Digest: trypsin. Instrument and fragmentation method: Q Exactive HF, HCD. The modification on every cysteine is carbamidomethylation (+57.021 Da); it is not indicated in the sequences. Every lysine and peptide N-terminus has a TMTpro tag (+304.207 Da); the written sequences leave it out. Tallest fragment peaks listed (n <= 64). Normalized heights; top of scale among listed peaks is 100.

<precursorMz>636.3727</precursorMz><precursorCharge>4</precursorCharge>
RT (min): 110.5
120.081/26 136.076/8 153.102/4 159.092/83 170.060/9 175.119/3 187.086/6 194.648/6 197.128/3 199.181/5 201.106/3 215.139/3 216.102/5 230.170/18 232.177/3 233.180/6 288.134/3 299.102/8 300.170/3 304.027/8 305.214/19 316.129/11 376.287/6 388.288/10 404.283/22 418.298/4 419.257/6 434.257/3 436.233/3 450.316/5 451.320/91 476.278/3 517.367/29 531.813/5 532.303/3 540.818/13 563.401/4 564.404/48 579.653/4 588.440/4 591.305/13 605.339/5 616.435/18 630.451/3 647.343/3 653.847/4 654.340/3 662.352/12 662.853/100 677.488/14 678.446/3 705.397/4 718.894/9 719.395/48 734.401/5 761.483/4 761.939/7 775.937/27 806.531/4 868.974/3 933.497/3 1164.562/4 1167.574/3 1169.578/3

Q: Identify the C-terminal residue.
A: Lysine, symbol K.

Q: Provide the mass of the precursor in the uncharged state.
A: With 1.00728 as the proton mass, (m/z − 1.00728) × 4 = 2541.462 Da.

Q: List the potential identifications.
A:
1) NGDGKEDLIWEILK (very high)

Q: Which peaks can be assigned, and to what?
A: b7++ at 662.853; y1+ at 451.320; immonium W at 159.092; b8++ at 719.395; y2+ at 564.404; b9++ at 775.937; cleaved tag at 305.214; y3+ at 677.488; b3+ at 591.305; b5++ at 540.818; WE internal at 316.129; b1+ at 419.257; b6++ at 605.339; b5-H2O++ at 531.813; DGKE internal at 734.401; y4+ at 806.531; b7-H2O++ at 653.847; WE-CO internal at 288.134; b2+ at 476.278; b11++ at 933.497; b10++ at 868.974; b7-NH3++ at 654.340; b5-NH3++ at 532.303; IW internal at 300.170

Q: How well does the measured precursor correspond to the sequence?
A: The m/z should be 636.3729 in theory, so the error is -0.3 ppm.